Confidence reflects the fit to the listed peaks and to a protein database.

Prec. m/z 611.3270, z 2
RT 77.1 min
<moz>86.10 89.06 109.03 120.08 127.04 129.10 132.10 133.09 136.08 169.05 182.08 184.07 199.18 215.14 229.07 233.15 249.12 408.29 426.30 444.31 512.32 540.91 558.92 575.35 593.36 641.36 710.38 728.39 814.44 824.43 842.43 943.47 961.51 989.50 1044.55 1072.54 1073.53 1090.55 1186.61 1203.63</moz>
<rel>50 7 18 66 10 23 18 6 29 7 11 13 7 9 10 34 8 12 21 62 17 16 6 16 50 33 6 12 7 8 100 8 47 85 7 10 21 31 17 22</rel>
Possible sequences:
  RELLESNFTL: 99%
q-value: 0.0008
Organism: Homo sapiens
Residues the ladder does not order: R1-L4
Peak annotations:
132.10: y1
233.15: y2
512.32: b4
641.36: b5
728.39: b6
842.43: b7
989.50: b8
1090.55: b9
215.14: y2-H2O
710.38: b6-H2O
824.43: b7-H2O
1072.54: b9-H2O
814.44: a7
961.51: a8
249.12: internal-FT
86.10: Imm-L/I
120.08: Imm-F

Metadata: The sample analysed here came from Homo sapiens. Conditions of this sample: material: lung tumor tissue; clinical group: non-small cell lung carcinoma; extract: MHC class I immunoprecipitation (W6/32), eluted peptides. Digestion enzyme: none used. Measurements were performed with orbitrap as the instrument.